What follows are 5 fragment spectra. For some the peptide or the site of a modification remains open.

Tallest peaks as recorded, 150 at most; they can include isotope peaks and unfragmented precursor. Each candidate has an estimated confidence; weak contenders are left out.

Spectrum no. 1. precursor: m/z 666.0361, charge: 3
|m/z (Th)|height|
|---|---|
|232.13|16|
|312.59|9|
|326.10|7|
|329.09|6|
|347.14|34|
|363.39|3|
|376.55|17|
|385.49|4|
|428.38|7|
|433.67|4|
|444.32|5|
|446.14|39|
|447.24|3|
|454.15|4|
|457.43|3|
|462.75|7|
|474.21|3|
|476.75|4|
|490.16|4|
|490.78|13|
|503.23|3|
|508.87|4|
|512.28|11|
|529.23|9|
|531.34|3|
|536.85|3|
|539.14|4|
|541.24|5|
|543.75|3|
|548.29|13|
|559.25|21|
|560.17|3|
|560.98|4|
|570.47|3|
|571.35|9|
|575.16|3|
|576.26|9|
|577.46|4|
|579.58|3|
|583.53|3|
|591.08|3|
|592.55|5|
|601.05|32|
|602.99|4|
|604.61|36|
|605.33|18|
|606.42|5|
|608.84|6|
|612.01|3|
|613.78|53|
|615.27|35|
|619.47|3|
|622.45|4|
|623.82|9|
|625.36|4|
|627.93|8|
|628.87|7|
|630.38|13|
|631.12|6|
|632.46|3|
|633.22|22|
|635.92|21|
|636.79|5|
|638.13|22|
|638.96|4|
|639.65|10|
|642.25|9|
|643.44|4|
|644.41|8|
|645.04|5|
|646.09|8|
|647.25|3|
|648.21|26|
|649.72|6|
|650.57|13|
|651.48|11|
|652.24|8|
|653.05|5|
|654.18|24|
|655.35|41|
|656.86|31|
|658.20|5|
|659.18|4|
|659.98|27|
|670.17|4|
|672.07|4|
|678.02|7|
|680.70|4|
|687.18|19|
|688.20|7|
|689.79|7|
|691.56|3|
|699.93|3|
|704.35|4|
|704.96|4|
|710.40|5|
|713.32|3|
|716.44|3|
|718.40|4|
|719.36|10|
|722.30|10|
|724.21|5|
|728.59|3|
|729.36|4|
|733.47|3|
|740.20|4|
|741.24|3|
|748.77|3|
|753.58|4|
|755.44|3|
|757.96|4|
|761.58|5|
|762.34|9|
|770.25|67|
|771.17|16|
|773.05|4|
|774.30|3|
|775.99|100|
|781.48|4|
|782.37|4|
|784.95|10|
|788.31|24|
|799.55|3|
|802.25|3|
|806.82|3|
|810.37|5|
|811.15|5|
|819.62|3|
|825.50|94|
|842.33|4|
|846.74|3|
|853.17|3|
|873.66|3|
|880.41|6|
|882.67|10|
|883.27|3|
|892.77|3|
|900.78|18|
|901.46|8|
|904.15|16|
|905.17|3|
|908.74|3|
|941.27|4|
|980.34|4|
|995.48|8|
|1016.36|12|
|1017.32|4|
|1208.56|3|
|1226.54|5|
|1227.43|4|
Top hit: (tmt)-VDPTQPIDLTQLVN(deam)GR (near certain, 98%)
Fragment ions: y2 (232.13), y3 (347.14), y4 (446.14), y5 (559.25), y6 (687.18), y7 (788.31), y8 (901.46), y9 (1016.36), y11 (1226.54), y11++ (613.78), b2 (444.32), b4 (642.25), b5 (770.25), b8++ (548.29), b9++ (604.61), b10++ (655.35), b12++ (775.99), b13++ (825.50), b11++ or y13-H2O++ (719.36), parent-H2O+++ (659.98), y4 13C (447.24), y5 13C (560.17), b4 13C (643.44), y6 13C (688.20), b5 13C (771.17), y9 13C (1017.32), y11 13C (1227.43)

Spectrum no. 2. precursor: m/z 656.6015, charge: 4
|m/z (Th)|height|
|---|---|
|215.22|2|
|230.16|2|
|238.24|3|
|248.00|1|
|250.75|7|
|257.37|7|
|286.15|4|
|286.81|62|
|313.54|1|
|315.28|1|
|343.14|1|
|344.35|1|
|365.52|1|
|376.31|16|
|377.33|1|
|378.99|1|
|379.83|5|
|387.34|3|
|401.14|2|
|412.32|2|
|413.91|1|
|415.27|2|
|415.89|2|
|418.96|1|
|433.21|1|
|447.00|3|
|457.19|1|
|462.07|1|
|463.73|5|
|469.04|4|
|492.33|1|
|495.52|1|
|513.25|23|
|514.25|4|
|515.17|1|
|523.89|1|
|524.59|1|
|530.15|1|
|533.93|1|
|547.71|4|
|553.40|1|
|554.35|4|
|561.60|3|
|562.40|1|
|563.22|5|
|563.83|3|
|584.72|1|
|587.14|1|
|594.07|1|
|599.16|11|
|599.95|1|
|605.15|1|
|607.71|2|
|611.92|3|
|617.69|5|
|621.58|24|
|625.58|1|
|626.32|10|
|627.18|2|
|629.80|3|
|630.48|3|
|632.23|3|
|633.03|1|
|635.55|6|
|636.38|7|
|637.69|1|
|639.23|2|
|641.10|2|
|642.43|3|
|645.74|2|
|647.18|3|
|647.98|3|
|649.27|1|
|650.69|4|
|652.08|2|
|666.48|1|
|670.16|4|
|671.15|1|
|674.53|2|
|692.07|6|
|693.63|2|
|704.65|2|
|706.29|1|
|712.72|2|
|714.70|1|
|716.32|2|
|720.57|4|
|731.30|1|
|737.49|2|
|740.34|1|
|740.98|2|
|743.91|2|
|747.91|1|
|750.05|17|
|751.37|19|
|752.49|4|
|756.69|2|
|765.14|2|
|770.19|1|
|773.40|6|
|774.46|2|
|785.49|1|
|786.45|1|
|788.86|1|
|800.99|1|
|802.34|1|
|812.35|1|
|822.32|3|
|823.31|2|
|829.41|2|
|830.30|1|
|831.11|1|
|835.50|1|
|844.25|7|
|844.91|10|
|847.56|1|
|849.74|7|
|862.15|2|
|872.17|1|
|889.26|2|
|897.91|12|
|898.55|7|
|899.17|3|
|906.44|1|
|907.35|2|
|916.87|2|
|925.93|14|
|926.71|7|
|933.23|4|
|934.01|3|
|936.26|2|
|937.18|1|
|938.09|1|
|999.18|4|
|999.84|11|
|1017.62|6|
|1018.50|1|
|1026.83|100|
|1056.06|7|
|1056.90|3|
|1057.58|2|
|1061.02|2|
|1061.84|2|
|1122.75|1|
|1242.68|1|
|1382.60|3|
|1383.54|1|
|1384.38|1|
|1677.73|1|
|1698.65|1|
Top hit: (tmt)-RAN(deam)GEAPPAFPYWYFLHK(tmt) (very likely, 90%)
Fragment ions: y1 (376.31), y2 (513.25), y3 (626.32), y4 (773.40), y4++ (387.34), y8 (1382.60), y12++ (897.91), y12+++ (599.16), y15++ (1026.83), b3++ (286.81), b6++ (415.27), b7++ (463.73), b9++ (547.71), b10++ (621.58), b12++ (751.37), b13++ (844.91), b14++ (925.93), b15++ (999.84), b16++ (1056.06), b17+++ (750.05), b14-H2O++ (916.87), y1 13C (377.33), y2 13C (514.25), y3 13C (627.18), y4 13C (774.46), y8 13C (1383.54)

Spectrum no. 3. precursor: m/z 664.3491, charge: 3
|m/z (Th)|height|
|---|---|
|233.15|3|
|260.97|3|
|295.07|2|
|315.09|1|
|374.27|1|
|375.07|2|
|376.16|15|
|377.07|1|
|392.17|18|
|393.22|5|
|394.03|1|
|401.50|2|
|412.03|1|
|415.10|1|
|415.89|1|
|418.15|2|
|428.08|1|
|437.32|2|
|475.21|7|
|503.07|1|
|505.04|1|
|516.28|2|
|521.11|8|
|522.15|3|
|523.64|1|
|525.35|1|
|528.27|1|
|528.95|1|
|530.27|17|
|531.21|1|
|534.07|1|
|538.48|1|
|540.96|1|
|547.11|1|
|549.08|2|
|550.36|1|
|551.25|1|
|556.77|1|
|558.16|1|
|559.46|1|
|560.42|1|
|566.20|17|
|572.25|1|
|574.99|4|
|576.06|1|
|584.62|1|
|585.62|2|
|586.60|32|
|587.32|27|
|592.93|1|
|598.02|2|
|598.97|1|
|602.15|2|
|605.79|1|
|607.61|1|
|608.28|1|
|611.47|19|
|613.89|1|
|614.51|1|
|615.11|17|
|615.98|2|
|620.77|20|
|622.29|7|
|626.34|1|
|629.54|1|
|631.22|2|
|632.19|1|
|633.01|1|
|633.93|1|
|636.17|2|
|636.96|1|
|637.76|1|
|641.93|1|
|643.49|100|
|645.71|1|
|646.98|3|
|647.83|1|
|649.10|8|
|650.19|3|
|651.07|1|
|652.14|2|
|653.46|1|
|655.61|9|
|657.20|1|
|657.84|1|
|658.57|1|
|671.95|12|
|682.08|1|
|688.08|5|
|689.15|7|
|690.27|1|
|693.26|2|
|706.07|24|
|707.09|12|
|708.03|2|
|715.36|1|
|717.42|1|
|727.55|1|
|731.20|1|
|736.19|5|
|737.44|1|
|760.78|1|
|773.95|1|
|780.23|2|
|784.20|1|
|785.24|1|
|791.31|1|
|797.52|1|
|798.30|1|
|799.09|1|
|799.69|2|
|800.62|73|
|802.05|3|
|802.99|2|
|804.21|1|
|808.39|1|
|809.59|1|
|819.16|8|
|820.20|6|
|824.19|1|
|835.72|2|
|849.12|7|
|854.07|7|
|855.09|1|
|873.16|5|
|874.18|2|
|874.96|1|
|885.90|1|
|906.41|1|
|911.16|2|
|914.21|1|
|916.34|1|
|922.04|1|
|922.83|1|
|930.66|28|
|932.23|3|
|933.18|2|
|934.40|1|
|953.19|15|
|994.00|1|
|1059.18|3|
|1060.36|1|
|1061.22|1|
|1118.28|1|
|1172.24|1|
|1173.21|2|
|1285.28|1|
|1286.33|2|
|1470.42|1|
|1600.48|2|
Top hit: (tmt)-DASVAEAWLLGQEPYL (very likely, 90%)
Fragment ions: y2 (295.07), y3 (392.17), y4 (521.11), y5 (649.10), y6 (706.07), y7 (819.16), y8 (932.23), b7 (873.16), b8 (1059.18), b8++ (530.27), b9++ (586.60), b10++ (643.49), b11++ (671.95), b13++ (800.62), b15++ (930.66), y6-H2O (688.08), y6-NH3 (689.15), a3 (475.21), y3 13C (393.22), y4 13C (522.15), y5 13C (650.19), y6-NH3 13C (690.27), y6 13C (707.09), b7 13C (874.18), y8 13C (933.18), b8 13C (1060.36)

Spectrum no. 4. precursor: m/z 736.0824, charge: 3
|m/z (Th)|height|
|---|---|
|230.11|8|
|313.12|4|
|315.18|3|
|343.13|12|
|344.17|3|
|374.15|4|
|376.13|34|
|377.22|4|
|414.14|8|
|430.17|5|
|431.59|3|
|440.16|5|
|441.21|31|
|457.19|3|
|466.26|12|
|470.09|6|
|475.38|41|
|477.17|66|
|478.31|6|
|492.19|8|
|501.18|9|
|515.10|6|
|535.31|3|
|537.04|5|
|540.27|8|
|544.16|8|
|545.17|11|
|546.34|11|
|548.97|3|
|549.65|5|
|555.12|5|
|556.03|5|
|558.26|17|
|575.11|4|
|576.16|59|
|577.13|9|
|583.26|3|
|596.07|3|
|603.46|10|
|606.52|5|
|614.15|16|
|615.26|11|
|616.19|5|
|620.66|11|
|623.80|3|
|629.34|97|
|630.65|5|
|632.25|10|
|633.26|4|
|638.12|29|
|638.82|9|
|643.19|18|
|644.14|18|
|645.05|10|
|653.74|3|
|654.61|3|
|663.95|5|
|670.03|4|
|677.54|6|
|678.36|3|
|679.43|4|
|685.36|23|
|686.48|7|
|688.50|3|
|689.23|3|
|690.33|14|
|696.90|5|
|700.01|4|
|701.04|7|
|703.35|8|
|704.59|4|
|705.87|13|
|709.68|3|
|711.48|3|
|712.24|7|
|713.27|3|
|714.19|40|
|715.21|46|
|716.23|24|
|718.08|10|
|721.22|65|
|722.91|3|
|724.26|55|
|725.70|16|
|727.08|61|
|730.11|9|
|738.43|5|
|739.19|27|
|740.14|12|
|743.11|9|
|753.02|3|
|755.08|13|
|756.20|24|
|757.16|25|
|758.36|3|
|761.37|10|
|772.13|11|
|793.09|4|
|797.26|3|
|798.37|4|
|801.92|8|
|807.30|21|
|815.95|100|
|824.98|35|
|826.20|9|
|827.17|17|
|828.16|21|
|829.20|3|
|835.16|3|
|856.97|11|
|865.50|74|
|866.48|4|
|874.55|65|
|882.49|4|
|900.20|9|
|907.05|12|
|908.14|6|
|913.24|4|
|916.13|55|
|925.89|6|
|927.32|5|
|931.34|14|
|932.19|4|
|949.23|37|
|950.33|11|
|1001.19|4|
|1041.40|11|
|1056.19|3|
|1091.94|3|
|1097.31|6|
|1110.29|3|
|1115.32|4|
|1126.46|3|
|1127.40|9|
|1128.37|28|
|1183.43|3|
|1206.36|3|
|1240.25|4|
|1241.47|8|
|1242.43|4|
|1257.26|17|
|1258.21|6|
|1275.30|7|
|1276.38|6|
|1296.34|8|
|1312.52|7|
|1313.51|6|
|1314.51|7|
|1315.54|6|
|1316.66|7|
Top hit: no peptide assigned

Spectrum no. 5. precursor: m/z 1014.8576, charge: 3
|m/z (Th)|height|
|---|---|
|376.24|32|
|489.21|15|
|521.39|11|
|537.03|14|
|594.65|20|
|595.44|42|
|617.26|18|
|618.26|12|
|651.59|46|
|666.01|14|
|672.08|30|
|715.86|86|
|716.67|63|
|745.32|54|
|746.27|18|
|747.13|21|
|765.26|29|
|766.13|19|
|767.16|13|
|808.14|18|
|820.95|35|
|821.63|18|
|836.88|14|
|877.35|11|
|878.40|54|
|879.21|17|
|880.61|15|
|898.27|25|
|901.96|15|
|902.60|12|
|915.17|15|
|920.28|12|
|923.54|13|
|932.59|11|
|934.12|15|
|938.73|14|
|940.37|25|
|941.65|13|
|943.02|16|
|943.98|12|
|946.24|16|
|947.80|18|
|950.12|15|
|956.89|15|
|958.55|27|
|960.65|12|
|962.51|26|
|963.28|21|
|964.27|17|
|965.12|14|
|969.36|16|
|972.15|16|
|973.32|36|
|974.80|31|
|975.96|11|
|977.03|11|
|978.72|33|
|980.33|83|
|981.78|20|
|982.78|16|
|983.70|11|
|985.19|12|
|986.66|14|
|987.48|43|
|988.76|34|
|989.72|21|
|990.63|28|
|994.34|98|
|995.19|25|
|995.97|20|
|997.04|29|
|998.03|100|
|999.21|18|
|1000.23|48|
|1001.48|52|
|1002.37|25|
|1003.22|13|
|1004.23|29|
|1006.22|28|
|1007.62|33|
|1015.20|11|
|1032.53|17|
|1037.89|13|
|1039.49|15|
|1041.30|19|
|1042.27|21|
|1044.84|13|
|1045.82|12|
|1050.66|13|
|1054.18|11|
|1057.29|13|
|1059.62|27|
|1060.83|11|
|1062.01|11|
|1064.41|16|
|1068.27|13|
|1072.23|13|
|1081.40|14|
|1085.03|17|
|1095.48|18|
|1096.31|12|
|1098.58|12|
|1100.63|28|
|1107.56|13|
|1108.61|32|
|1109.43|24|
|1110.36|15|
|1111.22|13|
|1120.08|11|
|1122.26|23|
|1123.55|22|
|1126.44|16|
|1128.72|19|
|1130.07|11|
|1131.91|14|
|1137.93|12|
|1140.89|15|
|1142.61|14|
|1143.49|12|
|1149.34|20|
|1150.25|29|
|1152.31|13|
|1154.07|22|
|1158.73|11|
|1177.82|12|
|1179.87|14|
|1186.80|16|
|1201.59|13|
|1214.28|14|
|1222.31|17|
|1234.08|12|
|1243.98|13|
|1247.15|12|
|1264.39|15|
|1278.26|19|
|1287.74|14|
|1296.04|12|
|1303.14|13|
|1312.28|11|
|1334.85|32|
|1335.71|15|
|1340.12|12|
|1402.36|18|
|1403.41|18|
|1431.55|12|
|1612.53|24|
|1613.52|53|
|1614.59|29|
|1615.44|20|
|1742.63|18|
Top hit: (tmt)-HGLEVIYM(ox)IEPIDEYC(triox)VQQLK(tmt) (very likely, 85%)
Fragment ions: y1 (376.24), y2 (489.21), y3 (617.26), y4 (745.32), y9 (1402.36), y14++ (1001.48), b5 (765.26), b7++ (521.39), b9++ (651.59), b10++ (715.86), b12++ (820.95), b14++ (943.02), b17++ (1149.34), b6 or b13++ (878.40), y4 13C (746.27), y9 13C (1403.41)

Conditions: In terms of species, the sample is from Mus musculus. The study asks how loss of sacsin, the protein mutated in the inherited cerebellar ataxia ARSACS, causes cellular deficits. Sacsin knockout and wild type human SH-SY5Y cells and mouse primary cortical neurons were profiled by proteome, phosphoproteome, kinome and surfaceome analyses. The single run here is a TMT-multiplexed primary neuron proteome search result that combines both genotypes. Digestion of the proteins employed trypsin. The experiment used CID for fragmentation. Fragments were measured at unit resolution, so match them within 0.5 m/z.